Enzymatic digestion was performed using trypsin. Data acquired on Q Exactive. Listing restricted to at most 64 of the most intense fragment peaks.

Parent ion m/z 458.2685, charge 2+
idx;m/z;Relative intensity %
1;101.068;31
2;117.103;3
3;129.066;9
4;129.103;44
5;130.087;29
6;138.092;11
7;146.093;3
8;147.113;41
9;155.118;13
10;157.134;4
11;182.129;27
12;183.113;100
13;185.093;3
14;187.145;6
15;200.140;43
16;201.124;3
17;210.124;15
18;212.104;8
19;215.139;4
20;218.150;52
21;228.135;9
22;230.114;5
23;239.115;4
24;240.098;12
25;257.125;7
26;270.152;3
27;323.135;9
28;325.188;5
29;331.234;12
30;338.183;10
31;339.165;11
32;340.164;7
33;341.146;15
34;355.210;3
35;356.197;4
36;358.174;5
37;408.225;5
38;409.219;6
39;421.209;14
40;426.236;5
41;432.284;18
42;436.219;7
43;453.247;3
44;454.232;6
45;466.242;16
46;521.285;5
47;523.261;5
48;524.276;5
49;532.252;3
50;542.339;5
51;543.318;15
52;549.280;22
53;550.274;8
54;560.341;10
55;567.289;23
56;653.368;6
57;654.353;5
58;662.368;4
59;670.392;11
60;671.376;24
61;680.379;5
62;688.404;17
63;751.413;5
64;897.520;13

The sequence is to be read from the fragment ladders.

Neutral mass 914.522 Da (precursor m/z 458.2685, 2+).

y fragments, read from the C-terminus, starting with one water and one proton (19.018):
y1 147.113: +128.095 = K
y2 218.150: +71.037 = A
y3 331.234: +113.084 = L/I
y4 432.284: +101.050 = T
y5 560.341: +128.057 = Q
y6 688.404: +128.063 = Q
Difference between MH+ and the last y ion: 227.13 = maybe A + R, or L/I + N, or Q + V; order not shown

In the b series, reading runs from the N-terminus and begins at a proton (1.007):
b2 228.135: +227.128 = maybe A + R, or L/I + N, or Q + V; order not shown
b3 356.197: +128.062 = Q

Together the steps give <227.128>QQTLAK, with each open stretch written as its mass. Each L may be isoleucine.

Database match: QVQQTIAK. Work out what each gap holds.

The gap of 227.128 is QV, calculated 227.127.
Whole peptide: calculated 914.519 Da, measured 914.522.

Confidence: 99%
Explained peaks: 147.113 [y1] | 218.150 [y2] | 331.234 [y3] | 432.284 [y4] | 560.341 [y5] | 688.404 [y6] | 228.135 [b2] | 356.197 [b3] | 129.103 [y1-H2O] | 130.087 [y1-NH3] | 201.124 [y2-NH3] | 542.339 [y5-H2O] | 543.318 [y5-NH3] | 670.392 [y6-H2O] | 671.376 [y6-NH3] | 210.124 [b2-H2O] | 338.183 [b3-H2O] | 339.165 [b3-NH3] | 466.242 [b4-H2O] | 567.289 [b5-H2O] | 680.379 [b6-H2O] | 751.413 [b7-H2O] | 200.140 [a2] | 187.145 [int. TI-CO] | 212.104 [int. QT-H2O] | 215.139 [int. TI] | 230.114 [int. QT] | 257.125 [int. QQ] | 340.164 [int. QQT-H2O] | 358.174 [int. QQT]